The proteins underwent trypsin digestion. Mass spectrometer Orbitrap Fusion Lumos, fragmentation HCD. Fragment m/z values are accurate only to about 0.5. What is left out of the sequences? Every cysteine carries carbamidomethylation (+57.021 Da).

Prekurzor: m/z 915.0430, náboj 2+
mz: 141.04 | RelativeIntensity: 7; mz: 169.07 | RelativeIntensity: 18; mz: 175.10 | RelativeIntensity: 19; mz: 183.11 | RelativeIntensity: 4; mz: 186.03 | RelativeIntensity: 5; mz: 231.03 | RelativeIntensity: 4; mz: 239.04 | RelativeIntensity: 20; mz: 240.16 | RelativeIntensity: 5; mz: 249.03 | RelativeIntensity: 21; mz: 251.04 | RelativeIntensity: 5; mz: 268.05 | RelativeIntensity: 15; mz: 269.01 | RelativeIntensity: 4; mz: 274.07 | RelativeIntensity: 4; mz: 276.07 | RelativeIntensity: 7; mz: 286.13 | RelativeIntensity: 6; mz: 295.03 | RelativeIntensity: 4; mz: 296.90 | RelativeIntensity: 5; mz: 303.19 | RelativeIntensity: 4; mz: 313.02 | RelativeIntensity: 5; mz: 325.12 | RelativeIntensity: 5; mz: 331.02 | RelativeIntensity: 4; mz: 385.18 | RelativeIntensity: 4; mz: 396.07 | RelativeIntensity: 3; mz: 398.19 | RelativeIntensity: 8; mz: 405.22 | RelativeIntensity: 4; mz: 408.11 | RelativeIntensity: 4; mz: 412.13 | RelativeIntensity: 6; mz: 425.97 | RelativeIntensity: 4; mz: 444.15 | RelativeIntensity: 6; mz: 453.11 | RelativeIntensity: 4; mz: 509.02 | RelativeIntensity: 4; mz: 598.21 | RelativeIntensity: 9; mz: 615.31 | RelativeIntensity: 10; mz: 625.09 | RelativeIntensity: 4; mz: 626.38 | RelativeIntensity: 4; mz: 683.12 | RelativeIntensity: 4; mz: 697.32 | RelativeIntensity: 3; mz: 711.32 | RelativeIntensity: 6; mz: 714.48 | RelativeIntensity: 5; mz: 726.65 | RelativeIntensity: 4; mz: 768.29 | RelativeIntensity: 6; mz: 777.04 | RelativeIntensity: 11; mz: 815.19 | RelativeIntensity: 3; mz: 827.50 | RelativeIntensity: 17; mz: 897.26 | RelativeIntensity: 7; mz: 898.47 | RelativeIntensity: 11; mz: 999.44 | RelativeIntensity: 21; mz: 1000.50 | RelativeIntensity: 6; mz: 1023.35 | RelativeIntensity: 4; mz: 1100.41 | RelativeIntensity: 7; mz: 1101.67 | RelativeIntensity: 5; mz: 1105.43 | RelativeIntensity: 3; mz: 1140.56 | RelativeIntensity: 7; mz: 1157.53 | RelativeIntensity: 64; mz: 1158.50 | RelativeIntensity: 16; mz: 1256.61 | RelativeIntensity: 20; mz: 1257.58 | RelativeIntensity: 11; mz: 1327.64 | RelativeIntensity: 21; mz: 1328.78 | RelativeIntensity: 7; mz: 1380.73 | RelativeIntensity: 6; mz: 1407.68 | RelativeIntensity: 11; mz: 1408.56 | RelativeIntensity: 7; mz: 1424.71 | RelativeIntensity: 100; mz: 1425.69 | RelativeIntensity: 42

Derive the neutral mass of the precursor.
1828.071 Da; that is (m/z − 1.00728) times 2.

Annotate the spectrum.
175.10 → y1
249.03 → a2
286.13 → y2-17
303.19 → y2
385.18 → y3-17
405.22 → b3
598.21 → y5-17
615.31 → y5
697.32 → y6-17
711.32 → b7-18
777.04 → y15^2
827.50 → y7
898.47 → y8
999.44 → y9
1000.50 → y9+i
1100.41 → y10
1140.56 → y11-17
1157.53 → y11
1158.50 → y11+i
1256.61 → y12
1257.58 → y12+i
1327.64 → y13
1407.68 → y14-17
1408.56 → y14-17+i
1424.71 → y14
1425.69 → y14+i

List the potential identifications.
  EFKPAVGTTALVNVVKR | 99%

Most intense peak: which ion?
The ion at m/z 1424.71 is y14, corresponding to the last 14 residues (PAVGTTALVNVVKR), charge 1+.

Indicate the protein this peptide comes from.
Uncharacterized protein ORF123 (ORF123, F1D1E6, Vibrio phage), residues 63 to 79.